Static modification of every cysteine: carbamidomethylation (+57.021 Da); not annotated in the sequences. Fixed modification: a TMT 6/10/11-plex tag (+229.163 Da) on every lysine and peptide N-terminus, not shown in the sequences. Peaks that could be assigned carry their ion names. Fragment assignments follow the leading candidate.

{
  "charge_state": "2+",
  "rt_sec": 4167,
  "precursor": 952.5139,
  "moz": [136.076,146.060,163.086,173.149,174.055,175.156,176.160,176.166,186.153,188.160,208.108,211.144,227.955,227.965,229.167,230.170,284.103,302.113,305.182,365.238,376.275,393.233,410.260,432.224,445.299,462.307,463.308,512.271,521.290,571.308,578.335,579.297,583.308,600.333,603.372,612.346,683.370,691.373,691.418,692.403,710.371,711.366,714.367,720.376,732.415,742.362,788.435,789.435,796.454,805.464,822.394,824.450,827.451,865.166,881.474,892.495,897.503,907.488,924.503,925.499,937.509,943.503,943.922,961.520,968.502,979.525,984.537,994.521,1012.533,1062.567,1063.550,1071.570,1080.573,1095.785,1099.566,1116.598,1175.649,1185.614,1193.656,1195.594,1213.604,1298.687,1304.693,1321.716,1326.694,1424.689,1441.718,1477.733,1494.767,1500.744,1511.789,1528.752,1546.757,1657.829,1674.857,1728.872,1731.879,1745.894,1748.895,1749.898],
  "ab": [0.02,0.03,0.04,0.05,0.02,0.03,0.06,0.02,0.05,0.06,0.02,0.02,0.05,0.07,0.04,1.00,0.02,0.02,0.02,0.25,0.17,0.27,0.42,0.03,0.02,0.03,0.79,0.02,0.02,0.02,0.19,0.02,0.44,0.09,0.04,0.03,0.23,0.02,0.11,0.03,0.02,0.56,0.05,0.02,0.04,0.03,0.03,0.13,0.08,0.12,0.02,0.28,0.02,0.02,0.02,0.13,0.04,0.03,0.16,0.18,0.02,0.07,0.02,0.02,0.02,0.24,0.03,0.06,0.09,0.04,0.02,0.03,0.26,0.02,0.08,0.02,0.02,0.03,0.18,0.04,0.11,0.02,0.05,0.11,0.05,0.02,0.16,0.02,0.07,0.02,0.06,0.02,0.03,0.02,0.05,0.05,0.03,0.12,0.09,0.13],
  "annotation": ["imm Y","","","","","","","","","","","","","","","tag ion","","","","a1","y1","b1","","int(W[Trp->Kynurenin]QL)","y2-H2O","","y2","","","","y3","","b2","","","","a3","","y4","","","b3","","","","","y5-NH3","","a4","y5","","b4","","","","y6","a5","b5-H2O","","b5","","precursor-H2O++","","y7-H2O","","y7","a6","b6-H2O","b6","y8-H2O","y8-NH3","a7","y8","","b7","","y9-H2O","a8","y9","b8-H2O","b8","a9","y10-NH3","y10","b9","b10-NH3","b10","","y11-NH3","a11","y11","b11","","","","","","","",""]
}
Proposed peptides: {"YW[Trp->Kynurenin]QLTSSNLDSK": "90%"}
PTMs: oxidation to kynurenine on W2 | Chemical formula: C79[13C]8H136N18[15N]2O27 | Monoisotopic mass: 1903.0093 Da | Share of listed intensity explained: 73% | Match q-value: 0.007

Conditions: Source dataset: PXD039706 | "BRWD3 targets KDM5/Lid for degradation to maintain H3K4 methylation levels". The sample derives from Drosophila melanogaster. Recorded for this sample: material: embryos; time: 18-24 h after egg laying; extract: anti-HA immunoprecipitation; mixed conditions: BRWD3-HA IP and Oregon-R control IP, 3 replicates each. The enzyme used for digestion was trypsin. Run on Orbitrap Fusion, fragmented with HCD.